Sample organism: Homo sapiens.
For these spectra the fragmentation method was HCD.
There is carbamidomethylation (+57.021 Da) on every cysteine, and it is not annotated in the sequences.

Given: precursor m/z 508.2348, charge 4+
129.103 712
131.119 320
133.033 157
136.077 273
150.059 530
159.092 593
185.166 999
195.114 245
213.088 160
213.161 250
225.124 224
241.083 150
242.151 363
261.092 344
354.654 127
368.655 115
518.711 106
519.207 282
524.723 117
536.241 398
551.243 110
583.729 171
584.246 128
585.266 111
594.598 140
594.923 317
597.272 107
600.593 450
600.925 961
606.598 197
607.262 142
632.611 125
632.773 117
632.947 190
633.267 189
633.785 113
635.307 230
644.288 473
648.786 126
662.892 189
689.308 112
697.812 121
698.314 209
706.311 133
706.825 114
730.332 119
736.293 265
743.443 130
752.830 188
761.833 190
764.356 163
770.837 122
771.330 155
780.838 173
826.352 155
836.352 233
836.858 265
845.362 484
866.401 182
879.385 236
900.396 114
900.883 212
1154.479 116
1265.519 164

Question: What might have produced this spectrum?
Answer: VLQEDKDHWDEVKEEM 99%

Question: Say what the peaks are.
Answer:
y1: 150.059
Imm-W: 159.092
a2: 185.166
b2: 213.161
LQ internal: 242.151
y2-H2O: 261.092
y4-NH3: 519.207
y8-NH3^2: 524.723
y4: 536.241
y14^3: 606.598
b10^2: 633.785
y5: 635.307
y15^3: 644.288
b11-H2O^2: 689.308
b11^2: 698.314
y6: 764.356
y12^2: 780.838
y13-H2O^2: 836.352
y13-NH3^2: 836.858
y13^2: 845.362
y7: 879.385
y14-H2O^2: 900.396
y14-NH3^2: 900.883

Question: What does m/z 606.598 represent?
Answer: m/z 606.598 is due to y14^3, that is, the last 14 residues (QEDKDHWDEVKEEM), charge 3+.

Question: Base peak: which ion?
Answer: You are looking at a2 at m/z 185.166, which corresponds to the first 2 residues (VL), charge 1+, minus CO.

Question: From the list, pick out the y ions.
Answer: y1, y4, y5, y6, y7, y12, y13, y14 and y15.

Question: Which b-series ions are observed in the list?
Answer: b2, b10 and b11.